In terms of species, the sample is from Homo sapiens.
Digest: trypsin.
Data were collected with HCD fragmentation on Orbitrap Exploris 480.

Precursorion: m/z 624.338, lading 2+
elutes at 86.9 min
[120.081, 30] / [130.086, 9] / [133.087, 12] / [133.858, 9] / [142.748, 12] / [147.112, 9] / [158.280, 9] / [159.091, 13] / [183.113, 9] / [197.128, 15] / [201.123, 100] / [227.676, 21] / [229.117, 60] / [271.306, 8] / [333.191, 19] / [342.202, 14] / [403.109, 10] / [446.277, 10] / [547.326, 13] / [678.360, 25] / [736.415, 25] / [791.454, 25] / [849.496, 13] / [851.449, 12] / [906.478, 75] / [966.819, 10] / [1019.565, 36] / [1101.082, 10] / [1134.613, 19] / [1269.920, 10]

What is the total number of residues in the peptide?
Residues: 10.

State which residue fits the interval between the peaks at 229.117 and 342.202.
The gap amounts to 113.085; the matching residue is leucine or isoleucine (L/I) at residue mass 113.084.

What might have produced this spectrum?
DLIDLMTLWK (prob. 99%)

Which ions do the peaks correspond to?
130.086: y1-NH3, 147.112: y1, 159.091: imm. W, 201.123: a2, 229.117: b2, 333.191: y2, 342.202: b3, 446.277: y3, 547.326: y4, 678.360: y5, 791.454: y6, 906.478: y7, 1019.565: y8

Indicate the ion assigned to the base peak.
The peak at m/z 201.123 is assigned to a2, which represents the first 2 residues (DL), charge 1+, minus CO.

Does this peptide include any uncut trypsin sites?
There are none.

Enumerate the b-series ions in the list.
b2 and b3.

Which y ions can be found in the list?
y1, y2, y3, y4, y5, y6, y7 and y8.